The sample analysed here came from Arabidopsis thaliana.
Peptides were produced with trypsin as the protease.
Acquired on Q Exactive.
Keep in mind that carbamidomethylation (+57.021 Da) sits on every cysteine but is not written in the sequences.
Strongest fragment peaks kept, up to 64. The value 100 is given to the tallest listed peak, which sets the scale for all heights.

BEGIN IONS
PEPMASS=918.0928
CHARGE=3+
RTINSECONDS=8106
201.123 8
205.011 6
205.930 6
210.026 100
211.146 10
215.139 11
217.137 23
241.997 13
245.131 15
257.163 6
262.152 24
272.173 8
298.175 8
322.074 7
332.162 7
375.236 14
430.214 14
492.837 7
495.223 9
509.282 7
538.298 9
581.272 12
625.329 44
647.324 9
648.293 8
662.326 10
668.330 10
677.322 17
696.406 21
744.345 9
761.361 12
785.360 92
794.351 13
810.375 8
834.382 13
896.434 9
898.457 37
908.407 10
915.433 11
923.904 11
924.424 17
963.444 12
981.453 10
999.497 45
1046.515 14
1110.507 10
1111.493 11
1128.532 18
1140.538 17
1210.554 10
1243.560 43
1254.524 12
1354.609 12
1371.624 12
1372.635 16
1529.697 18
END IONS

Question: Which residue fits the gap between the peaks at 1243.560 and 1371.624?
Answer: The gap amounts to 128.064; the matching residue is glutamine (Q) at residue mass 128.059.

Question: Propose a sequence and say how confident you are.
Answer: LMANPAYYGLEGTQDETICSYLSR (prob. 99%)

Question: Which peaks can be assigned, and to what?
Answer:
int. LS 201.123
int. TI 215.139
a2 217.137
b2 245.131
y2 262.152
int. PAY 332.162
y3 375.236
b4 430.214
int. PAYY 495.223
y4 538.298
b6-NH3 581.272
y5 625.329
y11-H2O²⁺ 677.322
b7-NH3 744.345
b7 761.361
y6 785.360
a8 896.434
y7 898.457
b8 924.424
b9-H2O 963.444
b9 981.453
y8 999.497
y9-H2O 1110.507
y9-NH3 1111.493
y9 1128.532
y21-NH3²⁺ 1210.554
y10 1243.560
y11-NH3 1354.609
y11 1371.624
y11 13C 1372.635
y13 1529.697